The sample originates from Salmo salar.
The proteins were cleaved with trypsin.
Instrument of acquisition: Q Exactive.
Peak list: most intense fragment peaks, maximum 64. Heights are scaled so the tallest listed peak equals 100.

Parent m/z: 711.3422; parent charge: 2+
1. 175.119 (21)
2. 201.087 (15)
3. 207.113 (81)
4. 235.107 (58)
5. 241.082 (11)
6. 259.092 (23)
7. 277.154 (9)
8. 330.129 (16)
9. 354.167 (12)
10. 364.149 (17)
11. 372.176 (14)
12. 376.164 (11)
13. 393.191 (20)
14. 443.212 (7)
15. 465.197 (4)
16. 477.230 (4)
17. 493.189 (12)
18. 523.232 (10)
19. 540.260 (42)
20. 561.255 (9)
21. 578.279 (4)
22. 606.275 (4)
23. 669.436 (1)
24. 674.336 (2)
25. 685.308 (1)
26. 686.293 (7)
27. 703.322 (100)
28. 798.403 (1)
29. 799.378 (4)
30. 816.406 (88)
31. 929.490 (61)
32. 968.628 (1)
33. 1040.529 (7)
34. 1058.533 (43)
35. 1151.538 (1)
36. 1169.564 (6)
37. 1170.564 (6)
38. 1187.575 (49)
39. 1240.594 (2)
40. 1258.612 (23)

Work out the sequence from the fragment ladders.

The neutral mass is 1420.670 Da for the 2+ precursor at m/z 711.3422.

y ions in order from the C-terminus, measured from water plus a proton (19.018):
y1 175.119: +156.101 = R
y3 393.191: +218.072 = a gap that could be A + M(+15.99), or M + S
y4 540.260: +147.069 = F
y5 703.322: +163.062 = Y
y6 816.406: +113.084 = L/I
y7 929.490: +113.084 = L/I
y8 1058.533: +129.043 = E
y9 1187.575: +129.042 = E
y10 1258.612: +71.037 = A
Whole peptide (MH+) minus the last y ion: 163.07 = Y

b series | from N-terminus | start H+ (1.007):
b2 235.107: +234.100 = a gap that could be A + Y, or F + S, or H + P
b3 364.149: +129.042 = E
b4 493.189: +129.040 = E
b5 606.275: +113.086 = L/I

Reading, N- to C-terminus: YAEELLYF[gap 218.072]R (unresolved stretches are given as masses). Each L may be isoleucine.

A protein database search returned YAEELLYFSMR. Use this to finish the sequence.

SM weighs 218.073, for the gap of 218.072.
Calculated mass 1420.670 Da; observed 1420.670 Da.

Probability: 99%
Assignments: y1 = 175.119 | internal AE = 201.087 | a2 = 207.113 | b2 = 235.107 | internal EE-H2O = 241.082 | internal EE = 259.092 | internal LY = 277.154 | internal AEE = 330.129 | internal EEL-H2O = 354.167 | b3 = 364.149 | internal EEL = 372.176 | y3-NH3 = 376.164 | y3 = 393.191 | internal AEEL = 443.212 | a4 = 465.197 | b4 = 493.189 | y4-NH3 = 523.232 | y4 = 540.260 | a5 = 578.279 | b5 = 606.275 | y5-H2O = 685.308 | y5-NH3 = 686.293 | y5 = 703.322 | y6-H2O = 798.403 | y6-NH3 = 799.378 | y6 = 816.406 | y7 = 929.490 | y8-H2O = 1040.529 | y8 = 1058.533 | y9-H2O = 1169.564 | y9-H2O 13C = 1170.564 | y9 = 1187.575 | y10-H2O = 1240.594 | y10 = 1258.612